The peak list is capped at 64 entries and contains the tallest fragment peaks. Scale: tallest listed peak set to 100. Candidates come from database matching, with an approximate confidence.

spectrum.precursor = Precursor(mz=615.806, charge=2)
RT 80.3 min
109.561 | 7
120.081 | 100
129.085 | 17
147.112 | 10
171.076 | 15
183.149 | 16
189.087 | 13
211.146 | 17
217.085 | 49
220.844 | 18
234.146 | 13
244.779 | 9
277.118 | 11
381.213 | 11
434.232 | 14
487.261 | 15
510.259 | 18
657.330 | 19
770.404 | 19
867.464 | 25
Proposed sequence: TDFPLFEFSK
Chance of being right: 0.99
Alternative assignments: none
Theoretical neutral mass: 1229.5968 Da; Bond coverage: 8 of 9; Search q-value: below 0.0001; Measured neutral mass: 1229.597 Da; Stretches of unproven order: T1-D2
Ions assigned: imm(F) 120.081, b2 217.085, y7 867.464, y6 770.404, y5 657.330, y4 510.259, internal PL 211.146, internal PL-CO 183.149, y7++ 434.232, a2 189.087, y2 234.146, y3 381.213, internal FE 277.118, y1 147.112

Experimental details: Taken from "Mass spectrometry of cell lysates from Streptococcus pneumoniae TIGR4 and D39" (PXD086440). Species listed for the study: Streptococcus pneumoniae TIGR4 and Streptococcus pneumoniae D39. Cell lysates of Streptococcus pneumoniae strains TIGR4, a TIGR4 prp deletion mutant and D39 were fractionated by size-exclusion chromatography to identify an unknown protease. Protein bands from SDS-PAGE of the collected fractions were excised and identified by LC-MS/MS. Enzyme used for proteolysis: trypsin. The instrument was Q Exactive HF.